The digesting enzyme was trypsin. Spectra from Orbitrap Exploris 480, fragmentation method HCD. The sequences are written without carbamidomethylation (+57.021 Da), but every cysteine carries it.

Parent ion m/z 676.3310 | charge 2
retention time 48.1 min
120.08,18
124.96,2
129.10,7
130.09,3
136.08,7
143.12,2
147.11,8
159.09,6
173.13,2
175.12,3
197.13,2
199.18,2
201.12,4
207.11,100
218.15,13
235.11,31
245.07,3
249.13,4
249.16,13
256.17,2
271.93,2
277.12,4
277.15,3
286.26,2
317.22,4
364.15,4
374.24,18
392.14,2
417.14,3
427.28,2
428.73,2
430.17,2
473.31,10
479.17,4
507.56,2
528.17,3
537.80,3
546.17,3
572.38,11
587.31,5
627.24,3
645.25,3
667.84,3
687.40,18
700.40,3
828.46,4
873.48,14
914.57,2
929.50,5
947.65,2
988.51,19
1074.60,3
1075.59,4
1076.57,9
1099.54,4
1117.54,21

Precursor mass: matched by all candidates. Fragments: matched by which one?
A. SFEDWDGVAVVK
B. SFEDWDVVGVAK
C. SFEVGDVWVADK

It is B, SFEDWDVVGVAK.

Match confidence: 99%
Peak annotations:
207.11  a2+
235.11  b2+
1117.54  y10+
988.51  y9+
120.08  imm(F)
374.24  y4+
687.40  y7+
873.48  y8+
218.15  y2+
572.38  y6+
473.31  y5+
147.11  y1+
129.10  y1-H2O+
159.09  imm(W)
364.15  b3+
479.17  b4+
1099.54  y10-H2O+
277.12  internal FE
201.12  y2-NH3+
317.22  y3+
130.09  y1-NH3+
245.07  internal ED
417.14  internal DWD
392.14  internal FED
428.73  y8-NH3++
256.17  internal VVG